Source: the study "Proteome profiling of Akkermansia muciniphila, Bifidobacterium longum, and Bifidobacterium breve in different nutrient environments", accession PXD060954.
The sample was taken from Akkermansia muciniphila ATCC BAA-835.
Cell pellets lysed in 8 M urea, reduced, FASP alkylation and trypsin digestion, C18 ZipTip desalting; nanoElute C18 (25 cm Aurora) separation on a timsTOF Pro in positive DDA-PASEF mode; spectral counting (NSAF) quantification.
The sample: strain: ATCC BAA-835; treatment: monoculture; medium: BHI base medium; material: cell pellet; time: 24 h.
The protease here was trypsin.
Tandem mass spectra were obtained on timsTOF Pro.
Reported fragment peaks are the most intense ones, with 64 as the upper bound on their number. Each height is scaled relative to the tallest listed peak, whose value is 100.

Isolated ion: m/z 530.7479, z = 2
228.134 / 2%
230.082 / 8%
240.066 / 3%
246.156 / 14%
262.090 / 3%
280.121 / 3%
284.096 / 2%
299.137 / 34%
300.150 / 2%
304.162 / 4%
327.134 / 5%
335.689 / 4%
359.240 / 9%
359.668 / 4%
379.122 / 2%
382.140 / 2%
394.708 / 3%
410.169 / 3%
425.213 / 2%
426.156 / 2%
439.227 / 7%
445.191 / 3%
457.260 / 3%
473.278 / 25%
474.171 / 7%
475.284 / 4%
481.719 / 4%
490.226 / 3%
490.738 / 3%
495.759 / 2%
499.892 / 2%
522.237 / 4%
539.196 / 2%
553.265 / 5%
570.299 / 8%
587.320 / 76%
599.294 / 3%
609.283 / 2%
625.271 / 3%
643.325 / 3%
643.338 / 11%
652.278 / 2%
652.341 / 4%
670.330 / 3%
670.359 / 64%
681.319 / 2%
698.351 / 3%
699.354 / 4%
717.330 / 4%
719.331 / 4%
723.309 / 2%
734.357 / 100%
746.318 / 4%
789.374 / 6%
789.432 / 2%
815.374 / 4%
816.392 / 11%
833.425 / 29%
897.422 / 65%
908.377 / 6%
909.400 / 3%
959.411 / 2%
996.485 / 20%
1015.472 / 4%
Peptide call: YYM[Oxidation]NNIAR
Posterior probability: 0.99
Chemical formula: C46H69N13O14S | Share of listed intensity explained: 70% | Bond coverage: 6 of 7 | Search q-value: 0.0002 | Observed mass: 1059.481 Da | Order not fixed by the main ion series: A7-R8
Identified fragments: 228.134: internal-NI | 246.156: y(2) | 299.137: a(2) | 327.134: b(2) | 359.240: y(3) | 410.169: b(3)-CH4SO | 473.278: y(4) | 474.171: b(3) | 522.237: parent-NH3++ | 570.299: y(5)-NH3 | 587.320: y(5) | 670.359: y(6)-CH4SO | 717.330: y(6)-NH3 | 734.357: y(6) | 833.425: y(7)-CH4SO | 897.422: y(7)